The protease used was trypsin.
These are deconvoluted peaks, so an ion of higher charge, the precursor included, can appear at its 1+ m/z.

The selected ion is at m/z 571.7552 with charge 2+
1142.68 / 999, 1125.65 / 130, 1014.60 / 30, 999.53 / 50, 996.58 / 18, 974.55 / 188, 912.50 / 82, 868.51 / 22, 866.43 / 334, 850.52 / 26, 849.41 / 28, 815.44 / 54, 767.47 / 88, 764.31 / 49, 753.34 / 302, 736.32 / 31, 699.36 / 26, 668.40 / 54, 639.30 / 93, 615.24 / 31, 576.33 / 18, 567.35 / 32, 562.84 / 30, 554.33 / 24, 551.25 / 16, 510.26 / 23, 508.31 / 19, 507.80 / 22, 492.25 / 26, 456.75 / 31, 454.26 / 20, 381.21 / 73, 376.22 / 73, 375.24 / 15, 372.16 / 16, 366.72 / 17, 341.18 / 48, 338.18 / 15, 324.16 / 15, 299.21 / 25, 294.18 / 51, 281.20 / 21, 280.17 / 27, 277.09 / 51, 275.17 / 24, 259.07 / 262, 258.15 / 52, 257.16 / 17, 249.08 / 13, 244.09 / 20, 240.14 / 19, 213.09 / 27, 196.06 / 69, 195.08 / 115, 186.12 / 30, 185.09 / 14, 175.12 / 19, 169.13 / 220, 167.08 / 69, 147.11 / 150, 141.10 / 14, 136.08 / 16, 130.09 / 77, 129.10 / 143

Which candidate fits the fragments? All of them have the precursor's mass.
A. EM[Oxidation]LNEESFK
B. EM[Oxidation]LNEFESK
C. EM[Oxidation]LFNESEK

A
Ion types: b and y; matched: 8 for A, 6 for B and 4 for C.

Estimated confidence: very high, 99%
Peak assignments:
* 147.11 = y1
* 294.18 = y2
* 381.21 = y3
* 510.26 = y4
* 639.30 = y5
* 753.34 = y6
* 866.43 = y7
* 277.09 = b2
* 129.10 = y1-H2O
* 130.09 = y1-NH3
* 492.25 = y4-H2O
* 736.32 = y6-NH3
* 849.41 = y7-NH3
* 213.09 = b2-CH4SO
* 259.07 = b2-H2O
* 372.16 = b3-H2O
* 615.24 = b5-H2O